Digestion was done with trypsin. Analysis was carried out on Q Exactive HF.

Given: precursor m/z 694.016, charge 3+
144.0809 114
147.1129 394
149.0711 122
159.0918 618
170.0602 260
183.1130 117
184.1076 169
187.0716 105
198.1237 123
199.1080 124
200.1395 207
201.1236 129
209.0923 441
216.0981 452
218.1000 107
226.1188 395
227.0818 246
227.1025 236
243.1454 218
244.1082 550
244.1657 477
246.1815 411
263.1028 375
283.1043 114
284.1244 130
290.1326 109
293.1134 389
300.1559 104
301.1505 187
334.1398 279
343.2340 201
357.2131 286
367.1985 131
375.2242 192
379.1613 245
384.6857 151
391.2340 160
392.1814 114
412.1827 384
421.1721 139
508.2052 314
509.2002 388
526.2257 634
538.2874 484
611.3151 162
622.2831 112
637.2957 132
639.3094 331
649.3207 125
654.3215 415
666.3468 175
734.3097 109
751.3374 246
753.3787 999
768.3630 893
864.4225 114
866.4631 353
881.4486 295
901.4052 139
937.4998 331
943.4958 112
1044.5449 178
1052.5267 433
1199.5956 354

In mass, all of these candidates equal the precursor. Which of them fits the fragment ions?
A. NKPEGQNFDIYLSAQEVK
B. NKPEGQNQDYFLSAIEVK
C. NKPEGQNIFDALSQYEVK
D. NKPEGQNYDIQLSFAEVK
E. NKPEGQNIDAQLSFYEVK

C fits best.

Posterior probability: 99%
Peak assignments:
y6	753.3787
b7	768.3630
internal PEGQN	526.2257
y4	538.2874
internal SQ	216.0981
internal PE-H2O	209.0923
y9	1052.5267
b6	654.3215
y2	246.1815
b2-NH3	226.1188
y1	147.1129
internal YE	293.1134
internal PEGQ	412.1827
internal FD	263.1028
y10	1199.5956
y7	866.4631
y8	937.4998
internal PEGQNI	639.3094
internal SQYE	508.2052
b8	881.4486
y3-H2O	357.2131
internal FDA	334.1398
b7-NH3	751.3374
internal SQY	379.1613
internal PE	227.1025
b2	243.1454
y3	375.2242
y5	666.3468
b7(2+)	384.6857
internal QYE	421.1721
b6-NH3	637.2957
internal PEG	284.1244
internal LS	201.1236
y5-NH3	649.3207
internal PE-CO	199.1080
internal LS-H2O	183.1130
internal YEV	392.1814
b8-NH3	864.4225
internal EG	187.0716
internal DAL	300.1559